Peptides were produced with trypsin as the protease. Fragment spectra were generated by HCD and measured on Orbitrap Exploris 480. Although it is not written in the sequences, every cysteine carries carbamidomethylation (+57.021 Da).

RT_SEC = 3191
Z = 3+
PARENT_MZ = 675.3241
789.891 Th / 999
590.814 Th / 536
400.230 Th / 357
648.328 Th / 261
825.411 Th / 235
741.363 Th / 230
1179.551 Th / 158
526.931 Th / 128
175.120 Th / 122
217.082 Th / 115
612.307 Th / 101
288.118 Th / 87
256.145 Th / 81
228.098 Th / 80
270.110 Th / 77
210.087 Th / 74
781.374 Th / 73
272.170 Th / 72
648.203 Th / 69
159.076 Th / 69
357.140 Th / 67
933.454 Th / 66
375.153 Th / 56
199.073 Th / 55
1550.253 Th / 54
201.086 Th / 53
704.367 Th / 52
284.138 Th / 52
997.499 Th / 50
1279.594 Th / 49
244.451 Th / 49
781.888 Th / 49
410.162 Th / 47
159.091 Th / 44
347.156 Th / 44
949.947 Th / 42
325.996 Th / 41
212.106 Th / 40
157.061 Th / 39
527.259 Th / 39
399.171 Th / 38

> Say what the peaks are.
m/z 175.120: y(1)
m/z 272.170: y(2)
m/z 400.230: y(3)
m/z 612.307: y(5)
m/z 590.814: y(11)^2+
m/z 648.328: y(12)^2+
m/z 741.363: y(13)^2+
m/z 789.891: y(14)^2+
m/z 825.411: y(15)^2+
m/z 933.454: y(17)^2+
m/z 159.076: b(2)
m/z 375.153: b(4)
m/z 781.374: y(14)-17^2+
m/z 228.098: b(3)-18
m/z 357.140: b(4)-18
m/z 347.156: a(4)
m/z 199.073: internal SE-18
m/z 201.086: internal EA
m/z 217.082: internal SE
m/z 256.145: internal PW-28
m/z 270.110: internal SEA-18
m/z 284.138: internal PW
m/z 288.118: internal SEA
m/z 159.091: imm. W

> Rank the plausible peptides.
1) ASSEAPWDGGGQIRPDQPR: 99%

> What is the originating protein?
NADH-depentdent flavin oxidoreductase (Rmet_4859, Q1LDQ5), residues 108 to 126.